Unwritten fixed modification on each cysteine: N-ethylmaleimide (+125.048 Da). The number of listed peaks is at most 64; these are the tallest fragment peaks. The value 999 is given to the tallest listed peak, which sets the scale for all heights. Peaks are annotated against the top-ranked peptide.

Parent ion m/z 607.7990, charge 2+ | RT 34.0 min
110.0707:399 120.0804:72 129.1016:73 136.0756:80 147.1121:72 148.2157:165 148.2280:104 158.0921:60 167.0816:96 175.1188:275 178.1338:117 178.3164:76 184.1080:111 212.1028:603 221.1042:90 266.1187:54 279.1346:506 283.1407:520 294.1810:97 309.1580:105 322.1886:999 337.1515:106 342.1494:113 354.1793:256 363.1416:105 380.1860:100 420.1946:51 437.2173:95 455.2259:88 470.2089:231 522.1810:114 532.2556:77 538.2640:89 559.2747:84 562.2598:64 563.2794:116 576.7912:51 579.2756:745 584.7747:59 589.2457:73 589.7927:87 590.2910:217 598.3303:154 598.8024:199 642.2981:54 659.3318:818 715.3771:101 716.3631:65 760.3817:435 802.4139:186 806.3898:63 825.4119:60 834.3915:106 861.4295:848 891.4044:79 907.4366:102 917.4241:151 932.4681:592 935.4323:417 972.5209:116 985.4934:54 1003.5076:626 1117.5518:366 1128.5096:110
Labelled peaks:
110.0707	imm. H
136.0756	imm. Y
158.0921	y1-NH3+
175.1188	y1+
184.1080	a2+
212.1028	b2+
266.1187	b3-NH3+
283.1407	b3+
337.1515	b4-NH3+
354.1793	b4+
437.2173	b5-H2O+
455.2259	b5+
538.2640	b6-H2O+
559.2747	y10++
598.8024	precursor-H2O++
642.2981	y5-NH3+
659.3318	y5+
760.3817	y6+
861.4295	y7+
932.4681	y8+
985.4934	y9-H2O+
1003.5076	y9+
1117.5518	y10+
Possible sequences:
1) PNAATTPSYHR, probability 99%
Monoisotopic mass: 1213.5840 Da
Matched intensity: 51%
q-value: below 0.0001
Precursor neutral mass: 1213.583 Da

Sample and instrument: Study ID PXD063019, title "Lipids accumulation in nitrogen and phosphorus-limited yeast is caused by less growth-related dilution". The study covers Yarrowia lipolytica and Rhodotorula toruloides. For digestion, trypsin was used. MS/MS fragmentation: HCD.